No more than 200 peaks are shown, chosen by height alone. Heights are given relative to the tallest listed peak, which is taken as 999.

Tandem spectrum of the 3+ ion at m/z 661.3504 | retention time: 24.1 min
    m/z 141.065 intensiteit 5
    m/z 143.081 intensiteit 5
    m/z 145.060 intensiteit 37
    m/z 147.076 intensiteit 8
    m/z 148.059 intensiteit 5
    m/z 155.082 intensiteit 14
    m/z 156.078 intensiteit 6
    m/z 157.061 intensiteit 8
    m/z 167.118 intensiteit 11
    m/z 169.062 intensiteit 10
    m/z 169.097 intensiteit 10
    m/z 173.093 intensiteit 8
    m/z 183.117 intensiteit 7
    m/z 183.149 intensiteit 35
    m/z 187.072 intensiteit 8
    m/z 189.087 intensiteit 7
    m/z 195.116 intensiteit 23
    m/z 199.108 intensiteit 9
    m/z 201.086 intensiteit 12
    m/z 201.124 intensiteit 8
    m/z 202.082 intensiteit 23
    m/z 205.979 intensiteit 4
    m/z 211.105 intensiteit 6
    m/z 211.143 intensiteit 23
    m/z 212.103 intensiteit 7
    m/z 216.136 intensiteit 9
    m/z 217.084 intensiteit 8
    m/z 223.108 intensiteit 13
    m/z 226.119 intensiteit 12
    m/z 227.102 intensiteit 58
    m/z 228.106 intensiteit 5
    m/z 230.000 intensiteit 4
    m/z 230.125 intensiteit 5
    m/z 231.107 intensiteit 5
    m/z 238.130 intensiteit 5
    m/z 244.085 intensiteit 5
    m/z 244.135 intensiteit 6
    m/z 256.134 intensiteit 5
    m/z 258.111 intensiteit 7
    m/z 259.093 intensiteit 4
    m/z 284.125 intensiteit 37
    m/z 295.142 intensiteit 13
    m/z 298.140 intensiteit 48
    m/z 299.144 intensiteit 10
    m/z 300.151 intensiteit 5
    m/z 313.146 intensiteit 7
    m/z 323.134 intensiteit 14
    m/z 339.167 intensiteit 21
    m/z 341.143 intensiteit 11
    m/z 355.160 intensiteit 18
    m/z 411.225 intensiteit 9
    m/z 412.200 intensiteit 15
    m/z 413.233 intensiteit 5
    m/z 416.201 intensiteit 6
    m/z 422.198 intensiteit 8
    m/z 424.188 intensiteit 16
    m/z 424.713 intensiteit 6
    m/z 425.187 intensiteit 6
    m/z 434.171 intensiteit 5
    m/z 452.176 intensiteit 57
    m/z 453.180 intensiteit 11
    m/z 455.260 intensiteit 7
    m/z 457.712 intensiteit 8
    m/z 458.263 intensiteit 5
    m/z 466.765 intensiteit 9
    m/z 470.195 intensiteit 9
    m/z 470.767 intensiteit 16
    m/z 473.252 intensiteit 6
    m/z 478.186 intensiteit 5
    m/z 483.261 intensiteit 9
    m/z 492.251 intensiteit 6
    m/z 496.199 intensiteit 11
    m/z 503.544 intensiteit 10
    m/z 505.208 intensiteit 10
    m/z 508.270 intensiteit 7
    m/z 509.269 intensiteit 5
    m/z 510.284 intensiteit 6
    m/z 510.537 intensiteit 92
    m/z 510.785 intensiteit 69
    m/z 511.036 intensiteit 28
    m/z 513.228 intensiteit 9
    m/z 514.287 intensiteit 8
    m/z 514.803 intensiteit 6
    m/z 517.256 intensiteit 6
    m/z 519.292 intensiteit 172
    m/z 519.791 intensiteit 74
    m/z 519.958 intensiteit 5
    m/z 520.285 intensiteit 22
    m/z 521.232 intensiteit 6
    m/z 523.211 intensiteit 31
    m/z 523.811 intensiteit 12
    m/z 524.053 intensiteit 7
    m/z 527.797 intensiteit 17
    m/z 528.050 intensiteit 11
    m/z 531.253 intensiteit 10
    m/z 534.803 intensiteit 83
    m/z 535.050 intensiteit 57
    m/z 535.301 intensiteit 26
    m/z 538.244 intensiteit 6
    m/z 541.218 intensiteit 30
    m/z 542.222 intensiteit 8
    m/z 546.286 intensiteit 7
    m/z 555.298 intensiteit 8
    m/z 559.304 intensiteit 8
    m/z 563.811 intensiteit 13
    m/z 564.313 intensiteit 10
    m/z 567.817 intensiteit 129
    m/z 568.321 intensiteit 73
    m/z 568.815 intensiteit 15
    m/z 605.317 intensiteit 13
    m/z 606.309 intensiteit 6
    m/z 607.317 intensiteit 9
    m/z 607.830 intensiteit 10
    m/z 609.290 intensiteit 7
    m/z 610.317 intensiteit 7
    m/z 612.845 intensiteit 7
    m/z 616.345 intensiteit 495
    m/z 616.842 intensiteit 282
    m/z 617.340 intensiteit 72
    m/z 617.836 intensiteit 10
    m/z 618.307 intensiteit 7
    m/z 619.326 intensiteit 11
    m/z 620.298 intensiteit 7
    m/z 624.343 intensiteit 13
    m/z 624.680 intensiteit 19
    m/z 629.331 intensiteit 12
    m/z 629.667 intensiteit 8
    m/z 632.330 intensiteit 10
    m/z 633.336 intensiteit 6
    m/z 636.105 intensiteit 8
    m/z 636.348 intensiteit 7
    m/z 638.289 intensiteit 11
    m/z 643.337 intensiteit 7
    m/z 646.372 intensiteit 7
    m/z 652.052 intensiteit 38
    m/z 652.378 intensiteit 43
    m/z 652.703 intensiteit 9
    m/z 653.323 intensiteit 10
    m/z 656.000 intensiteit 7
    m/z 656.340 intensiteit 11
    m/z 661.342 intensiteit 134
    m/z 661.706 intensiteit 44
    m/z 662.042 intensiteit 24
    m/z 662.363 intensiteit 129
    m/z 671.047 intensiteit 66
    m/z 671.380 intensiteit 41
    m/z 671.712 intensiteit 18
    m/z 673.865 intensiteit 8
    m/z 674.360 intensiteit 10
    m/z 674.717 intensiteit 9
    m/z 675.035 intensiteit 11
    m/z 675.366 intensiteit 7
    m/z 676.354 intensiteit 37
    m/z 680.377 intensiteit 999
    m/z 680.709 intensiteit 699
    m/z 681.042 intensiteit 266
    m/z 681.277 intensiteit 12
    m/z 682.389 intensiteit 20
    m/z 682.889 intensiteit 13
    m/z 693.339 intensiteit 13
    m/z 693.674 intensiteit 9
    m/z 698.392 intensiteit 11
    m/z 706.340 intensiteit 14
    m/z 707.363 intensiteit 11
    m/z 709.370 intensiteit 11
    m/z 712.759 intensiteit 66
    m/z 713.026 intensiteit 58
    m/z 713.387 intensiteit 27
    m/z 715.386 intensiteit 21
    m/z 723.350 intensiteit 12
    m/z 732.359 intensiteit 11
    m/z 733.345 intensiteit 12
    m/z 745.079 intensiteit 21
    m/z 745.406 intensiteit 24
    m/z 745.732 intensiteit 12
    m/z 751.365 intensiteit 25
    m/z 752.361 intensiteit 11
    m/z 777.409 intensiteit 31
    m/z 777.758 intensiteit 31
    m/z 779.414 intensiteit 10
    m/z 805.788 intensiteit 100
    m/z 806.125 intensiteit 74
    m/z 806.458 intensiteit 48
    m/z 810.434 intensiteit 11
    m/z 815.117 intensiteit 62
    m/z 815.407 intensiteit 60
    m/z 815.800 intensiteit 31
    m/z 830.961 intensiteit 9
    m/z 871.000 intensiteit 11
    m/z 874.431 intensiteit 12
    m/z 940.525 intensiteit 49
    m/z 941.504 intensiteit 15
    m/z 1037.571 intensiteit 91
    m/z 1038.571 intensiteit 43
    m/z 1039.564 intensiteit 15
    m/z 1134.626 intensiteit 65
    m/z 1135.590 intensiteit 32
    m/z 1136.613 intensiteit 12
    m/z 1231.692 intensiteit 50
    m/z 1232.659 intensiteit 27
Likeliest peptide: EGGPEAPIPPPPQPREKVS
Est. probability: 90%
Other candidates: none in contention
Formula: C88H140N24O28; Matched intensity: 33%; Bond coverage: 9 of 18; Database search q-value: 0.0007; Precursor neutral mass: 1981.029 Da
Explained peaks: b2-H2O+ (169.062); b2+ (187.072); int(GGP) (212.103); int(GPE) (284.125); int(PEA) (298.140); int(PEA) M+1 (299.144); a4+ (313.146); b4-H2O+ (323.134); b4+ (341.143); int(GPEA) (355.160); int(EAPI) (411.225); y7-H2O++ (413.233); b5-H2O+ (452.176); b5-H2O+ M+1 (453.180); b5+ (470.195); y8++ (470.767); int(PEAPI) (508.270); int(PEAPI) M+1 (509.269); y9-H2O++ (510.284); y9-NH3++ (510.785); a6+ (513.228); y9++ (519.292); y9++ M+1 (519.791); y9++ M+2 (520.285); b6-H2O+ (523.211); b6+ (541.218); b6+ M+1 (542.222); y10-NH3++ (559.304); y10++ (567.817); y10++ M+1 (568.321); y10++ M+2 (568.815); y11-NH3++ (607.830); y11++ (616.345); y11++ M+1 (616.842); y11++ M+2 (617.340); y11++ M+3 (617.836); b7+ (638.289); prec+++ (661.342); y6-NH3+ (698.392); b8-H2O+ (733.345); b8+ (751.365); b8+ M+1 (752.361); y8+ (940.525); y9+ (1037.571); y9+ M+1 (1038.571); y9+ M+2 (1039.564); y10+ (1134.626); y11+ (1231.692)

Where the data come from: Sample organism: Homo sapiens. Recorded for this sample: material: blood serum; clinical group: healthy; extract: endogenous peptides (below 10 kDa ultrafiltrate, C18 desalted). Which protease was used? None; the peptides were measured undigested. These spectra were measured on Q Exactive HF.